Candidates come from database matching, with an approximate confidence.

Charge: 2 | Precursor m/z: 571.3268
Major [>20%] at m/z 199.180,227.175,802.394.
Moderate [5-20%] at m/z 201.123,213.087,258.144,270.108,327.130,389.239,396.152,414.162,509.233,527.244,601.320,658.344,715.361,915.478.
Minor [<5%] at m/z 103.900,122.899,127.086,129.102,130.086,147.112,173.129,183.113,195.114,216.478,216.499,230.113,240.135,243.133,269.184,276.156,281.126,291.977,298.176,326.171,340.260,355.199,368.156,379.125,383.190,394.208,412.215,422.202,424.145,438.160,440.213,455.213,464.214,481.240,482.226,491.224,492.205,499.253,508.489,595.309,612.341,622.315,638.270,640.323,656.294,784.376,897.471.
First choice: IILSGGPDIEK
P(correct): 0.99
Elemental formula: C51H88N12O17; Share of listed intensity explained: 73%; Species: Methanocaldococcus jannaschii; Precursor neutral mass: 1140.639 Da; Order not fixed by the main ion series: P7-D8
Explained peaks:
129.102  y1-18
130.086  y1-17
147.112  y1
173.129  internal-LS-28
183.113  internal-LS-18
199.180  a2
201.123  internal-LS
213.087  internal-PD
227.175  b2
243.133  internal-IE
258.144  y2-18
270.108  internal-GPD
276.156  y2
326.171  internal-PDI
327.130  internal-GGPD
340.260  b3
383.190  internal-GPDI
389.239  y3
455.213  internal-PDIE
601.320  y5
658.344  y6
715.361  y7
784.376  y8-18
802.394  y8
897.471  y9-18
915.478  y9

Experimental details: Species sampled: Methanocaldococcus jannaschii. Purified protein run on 12% SDS-PAGE, band cut out, reduced with DTT, in-gel trypsin digestion, C18 desalting; nanoLC (PepMap C18, 25 cm) Q Exactive HF, positive mode, data-dependent top-15 HCD MS/MS. Recorded for this sample: material: purified recombinant glutamine amidotransferase, in-gel tryptic peptides; genotype: D110N substitution. The digest was prepared with trypsin. Measured on Q Exactive HF.